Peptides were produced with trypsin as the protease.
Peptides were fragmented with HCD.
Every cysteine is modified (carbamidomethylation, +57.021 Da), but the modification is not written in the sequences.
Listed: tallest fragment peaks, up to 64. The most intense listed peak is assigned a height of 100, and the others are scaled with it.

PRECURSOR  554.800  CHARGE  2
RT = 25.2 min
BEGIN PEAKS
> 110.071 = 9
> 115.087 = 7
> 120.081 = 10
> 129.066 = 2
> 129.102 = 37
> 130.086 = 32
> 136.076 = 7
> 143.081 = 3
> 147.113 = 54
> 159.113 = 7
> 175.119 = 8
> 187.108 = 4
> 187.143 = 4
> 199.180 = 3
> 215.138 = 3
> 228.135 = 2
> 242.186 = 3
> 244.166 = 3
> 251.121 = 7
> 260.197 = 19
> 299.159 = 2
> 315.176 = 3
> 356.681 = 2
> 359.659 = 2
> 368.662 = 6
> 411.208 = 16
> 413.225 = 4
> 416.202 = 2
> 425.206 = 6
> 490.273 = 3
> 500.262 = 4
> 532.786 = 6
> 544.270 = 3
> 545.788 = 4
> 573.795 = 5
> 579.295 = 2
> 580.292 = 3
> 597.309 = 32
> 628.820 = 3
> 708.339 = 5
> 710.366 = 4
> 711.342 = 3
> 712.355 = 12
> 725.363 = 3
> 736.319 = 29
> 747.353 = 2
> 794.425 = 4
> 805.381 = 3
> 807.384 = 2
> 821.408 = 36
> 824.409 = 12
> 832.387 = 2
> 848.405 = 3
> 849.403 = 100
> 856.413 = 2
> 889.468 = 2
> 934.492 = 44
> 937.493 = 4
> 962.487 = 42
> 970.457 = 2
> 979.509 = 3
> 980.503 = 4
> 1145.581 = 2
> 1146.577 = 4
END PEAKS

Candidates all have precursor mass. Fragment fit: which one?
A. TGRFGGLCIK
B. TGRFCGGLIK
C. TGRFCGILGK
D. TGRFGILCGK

TGRFCGGLIK, listed as B.

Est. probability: 99%
Explained peaks: b8 (849.403) | y1 (147.113) | a9 (934.492) | b9 (962.487) | y1-H2O (129.102) | a8 (821.408) | y1-NH3 (130.086) | b7 (736.319) | y2 (260.197) | immonium F (120.081) | b8++ (425.206) | b7++ (368.662) | y7 (794.425) | y5++ (244.166) | y2-H2O (242.186) | b3 (315.176) | b7-H2O++ (359.659) | b8-H2O++ (416.202) | int GGL (228.135)
Another precursor seems to contribute: LTNHMINLQPSHTR, charge 3, m/z 554.62; its peaks: y1 (175.119) | b2 (215.138) | y3 (413.225) | y5 (597.309) | b6 (710.366) | y6 (725.363) | b7 (824.409) | b8 (937.493)